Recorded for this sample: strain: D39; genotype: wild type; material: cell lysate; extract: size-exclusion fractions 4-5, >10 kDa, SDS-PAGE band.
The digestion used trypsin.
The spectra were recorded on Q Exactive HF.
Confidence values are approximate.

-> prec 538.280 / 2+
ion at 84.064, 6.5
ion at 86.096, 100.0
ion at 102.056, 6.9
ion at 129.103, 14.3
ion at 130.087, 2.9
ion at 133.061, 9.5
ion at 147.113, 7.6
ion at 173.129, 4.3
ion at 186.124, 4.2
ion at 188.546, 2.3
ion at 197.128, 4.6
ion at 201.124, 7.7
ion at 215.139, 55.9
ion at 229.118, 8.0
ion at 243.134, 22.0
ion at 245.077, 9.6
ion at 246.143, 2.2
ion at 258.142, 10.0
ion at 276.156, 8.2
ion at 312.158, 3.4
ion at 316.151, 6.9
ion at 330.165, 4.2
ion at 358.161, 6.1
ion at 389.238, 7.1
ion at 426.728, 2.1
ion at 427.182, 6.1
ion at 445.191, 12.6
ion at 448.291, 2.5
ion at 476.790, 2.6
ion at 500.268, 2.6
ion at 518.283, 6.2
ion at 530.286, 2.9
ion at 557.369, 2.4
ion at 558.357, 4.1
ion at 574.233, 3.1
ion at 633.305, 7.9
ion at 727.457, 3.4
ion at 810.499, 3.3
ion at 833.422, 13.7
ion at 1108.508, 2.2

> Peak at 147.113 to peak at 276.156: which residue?
A residue mass of 129.043, that of glutamate (E), matches the observed gap of 129.043.

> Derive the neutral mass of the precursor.
It is 1074.545 Da, since (m/z − 1.00728) × 2 gives that value.

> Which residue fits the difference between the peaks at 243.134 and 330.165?
The residue mass of serine (S) is 87.032, which matches the gap of 87.031.

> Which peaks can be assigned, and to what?
147.113 y1 +K, 276.156 y2 +E, 389.238 y3 +I, 518.283 y4 +E, 633.305 y5 +D, 833.422 y7 +SL, 243.134 b2 +LE, 330.165 b3 +S, 129.103 y1-H2O, 130.087 y1-NH3, 258.142 y2-H2O, 500.268 y4-H2O, 312.158 b3-H2O, 215.139 a2, 173.129 int(SL-CO), 201.124 int(SL), 229.118 int(LD), 245.077 int(DE), 316.151 int(SLD), 358.161 int(LDE), 445.191 int(ESLD), 86.096 immonium L/I, 102.056 immonium E

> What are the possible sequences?
LESLDEIEK
ID confidence: 99%